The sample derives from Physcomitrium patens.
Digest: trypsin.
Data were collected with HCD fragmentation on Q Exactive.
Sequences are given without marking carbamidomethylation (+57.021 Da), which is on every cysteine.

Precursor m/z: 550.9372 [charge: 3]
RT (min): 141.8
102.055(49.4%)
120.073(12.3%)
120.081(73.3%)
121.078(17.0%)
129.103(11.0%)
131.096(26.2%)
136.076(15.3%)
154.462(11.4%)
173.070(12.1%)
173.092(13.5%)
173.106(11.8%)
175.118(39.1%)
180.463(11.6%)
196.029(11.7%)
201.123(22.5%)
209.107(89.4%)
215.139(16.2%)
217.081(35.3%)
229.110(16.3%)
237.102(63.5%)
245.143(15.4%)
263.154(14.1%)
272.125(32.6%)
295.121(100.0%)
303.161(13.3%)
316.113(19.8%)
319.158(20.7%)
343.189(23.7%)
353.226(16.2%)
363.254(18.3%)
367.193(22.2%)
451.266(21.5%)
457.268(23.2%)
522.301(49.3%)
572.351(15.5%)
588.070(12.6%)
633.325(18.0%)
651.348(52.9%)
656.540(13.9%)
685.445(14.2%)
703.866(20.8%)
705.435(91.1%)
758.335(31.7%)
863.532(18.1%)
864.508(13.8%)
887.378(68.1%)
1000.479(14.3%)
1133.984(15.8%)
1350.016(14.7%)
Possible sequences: {"DEERVEEIEAYLR": 0.99}
Modified residues: none
Monoisotopic mass: 1649.7897 Da
Cleavages seen: 7 of 12
Taxon: Physcomitrium patens
Observed mass: 1649.790 Da
Residues whose order the peaks leave open: D1-E2, E3-E6, Y11-L12
Marked peaks:
mz,ion
887.378,b7+
651.348,y5+
102.055,imm(E)
522.301,y4+
175.118,y1+
217.081,a2+
758.335,b6+
451.266,y3+
703.866,y11++
633.325,y5-H2O+
136.076,imm(Y)